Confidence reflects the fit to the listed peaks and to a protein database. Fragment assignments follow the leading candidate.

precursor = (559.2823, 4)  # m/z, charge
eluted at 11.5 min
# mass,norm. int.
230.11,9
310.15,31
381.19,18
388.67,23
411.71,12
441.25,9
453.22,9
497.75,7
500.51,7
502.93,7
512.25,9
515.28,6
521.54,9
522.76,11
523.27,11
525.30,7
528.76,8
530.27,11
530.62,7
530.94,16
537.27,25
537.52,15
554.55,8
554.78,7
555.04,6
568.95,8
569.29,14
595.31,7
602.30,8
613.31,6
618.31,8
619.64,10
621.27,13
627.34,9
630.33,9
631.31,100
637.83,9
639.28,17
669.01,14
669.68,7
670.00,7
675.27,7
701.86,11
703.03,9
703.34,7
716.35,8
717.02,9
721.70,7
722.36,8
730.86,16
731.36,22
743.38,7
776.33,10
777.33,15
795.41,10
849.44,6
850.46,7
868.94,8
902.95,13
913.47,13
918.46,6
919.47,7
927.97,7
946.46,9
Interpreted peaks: b3+ 230.11; y3+ 310.15; y4+ 381.19; y7++ 388.67; y10-H2O++ 528.76; y15+++ 530.27; precursor-H2O++++ 554.78; y17+++ 602.30; y6-H2O+ 621.27; y18+++ 631.31; y12++ 637.83; y6+ 639.28; y19+++ 669.01; y21+++ 721.70; y14-NH3++ 722.36; y14++ 730.86; y14++ 13C 731.36; y7+ 776.33; y17++ 902.95; b18-H2O++ 918.46; y18++ 946.46
Interpretation: AGTLSTDKGESLGIKHEEAPGH (firm)
Formula: C94H152N28O35
Calculated monoisotopic mass: 2233.0975 Da
Error: +1.2 ppm
Explained intensity: 47%
Source protein: Cysteine and glycine-rich protein 1 (Csrp1, P97315)
Species: Mus musculus
Residues whose order the peaks leave open: G2-T3, T6-D7, G9-E10, S11-K15, P20-H22

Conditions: Sample: Mus musculus. Recorded for this sample: material: kidney; extract: endogenous peptide extract. No protease was used to prepare these peptides. For these measurements the instrument was timsTOF HT.